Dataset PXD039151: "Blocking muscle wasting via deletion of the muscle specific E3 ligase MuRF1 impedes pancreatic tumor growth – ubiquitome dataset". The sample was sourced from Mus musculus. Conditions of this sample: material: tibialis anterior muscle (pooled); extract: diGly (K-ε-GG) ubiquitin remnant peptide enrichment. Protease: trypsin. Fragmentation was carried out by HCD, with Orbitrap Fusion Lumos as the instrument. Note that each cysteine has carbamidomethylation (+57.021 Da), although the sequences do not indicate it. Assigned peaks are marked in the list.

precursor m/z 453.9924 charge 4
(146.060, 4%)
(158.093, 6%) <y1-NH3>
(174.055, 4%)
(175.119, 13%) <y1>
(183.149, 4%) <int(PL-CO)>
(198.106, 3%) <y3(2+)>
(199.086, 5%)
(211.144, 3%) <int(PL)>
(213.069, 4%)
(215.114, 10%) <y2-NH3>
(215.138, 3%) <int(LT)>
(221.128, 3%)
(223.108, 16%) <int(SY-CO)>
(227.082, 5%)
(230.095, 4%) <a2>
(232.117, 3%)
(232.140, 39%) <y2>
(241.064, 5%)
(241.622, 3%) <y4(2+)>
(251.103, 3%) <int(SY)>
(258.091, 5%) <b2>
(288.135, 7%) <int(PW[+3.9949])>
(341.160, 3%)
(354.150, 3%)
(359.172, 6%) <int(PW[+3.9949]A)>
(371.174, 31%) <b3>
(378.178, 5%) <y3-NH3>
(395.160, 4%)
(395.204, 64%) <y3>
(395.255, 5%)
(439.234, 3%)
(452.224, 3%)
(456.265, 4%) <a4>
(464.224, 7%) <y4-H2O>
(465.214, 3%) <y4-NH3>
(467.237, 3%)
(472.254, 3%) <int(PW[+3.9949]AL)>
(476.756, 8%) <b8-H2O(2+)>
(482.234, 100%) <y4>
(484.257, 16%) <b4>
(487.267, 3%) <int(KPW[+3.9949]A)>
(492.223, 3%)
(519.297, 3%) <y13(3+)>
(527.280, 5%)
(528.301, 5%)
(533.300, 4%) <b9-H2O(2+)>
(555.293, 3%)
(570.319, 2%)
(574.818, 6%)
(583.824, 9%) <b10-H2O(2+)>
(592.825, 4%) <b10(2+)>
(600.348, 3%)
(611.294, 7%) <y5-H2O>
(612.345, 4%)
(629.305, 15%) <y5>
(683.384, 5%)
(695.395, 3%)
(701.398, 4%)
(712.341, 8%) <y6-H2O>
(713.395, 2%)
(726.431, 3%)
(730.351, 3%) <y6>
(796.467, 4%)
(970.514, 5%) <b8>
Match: CPLLKPW[+3.9949]ALTFSYGR
Match confidence: 75%